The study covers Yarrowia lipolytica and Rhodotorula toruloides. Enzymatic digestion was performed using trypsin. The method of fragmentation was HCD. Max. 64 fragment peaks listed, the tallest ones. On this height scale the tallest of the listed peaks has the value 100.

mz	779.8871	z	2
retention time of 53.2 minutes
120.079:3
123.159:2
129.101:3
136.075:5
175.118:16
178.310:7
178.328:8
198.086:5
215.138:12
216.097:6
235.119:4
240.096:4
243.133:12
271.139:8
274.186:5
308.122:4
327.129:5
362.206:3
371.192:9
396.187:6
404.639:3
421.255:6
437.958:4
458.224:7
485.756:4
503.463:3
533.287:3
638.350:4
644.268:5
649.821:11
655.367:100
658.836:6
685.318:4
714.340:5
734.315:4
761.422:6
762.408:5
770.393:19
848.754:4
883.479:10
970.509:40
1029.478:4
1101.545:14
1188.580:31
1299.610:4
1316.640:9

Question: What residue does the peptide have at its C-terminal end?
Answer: Residue: arginine (R).

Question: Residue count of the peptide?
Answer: A total of 13 residues.

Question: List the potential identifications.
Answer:
* IEQSMSLDPHFVR (confidence 99%)

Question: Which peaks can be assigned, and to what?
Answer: 120.08 Imm-F; 175.12 y1+; 198.09 internal QS-H2O; 215.14 a2+; 216.10 internal QS; 235.12 internal PH; 243.13 b2+; 274.19 y2+; 371.19 b3+; 421.26 y3+; 458.22 b4+; 485.76 y8++; 649.82 y11-H2O++; 655.37 y5+; 714.34 y12-H2O++; 770.39 y6+; 883.48 y7+; 970.51 y8+; 1101.55 y9+; 1188.58 y10+; 1299.61 y11-NH3+; 1316.64 y11+

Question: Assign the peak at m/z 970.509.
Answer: The signal at m/z 970.509 is annotated y8+: the last 8 residues (SLDPHFVR), charge 1+.

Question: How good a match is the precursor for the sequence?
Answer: Calc. m/z 779.8878, error -0.8 ppm.

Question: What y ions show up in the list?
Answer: y1, y2, y3, y5, y6, y7, y8, y9, y10 and y11.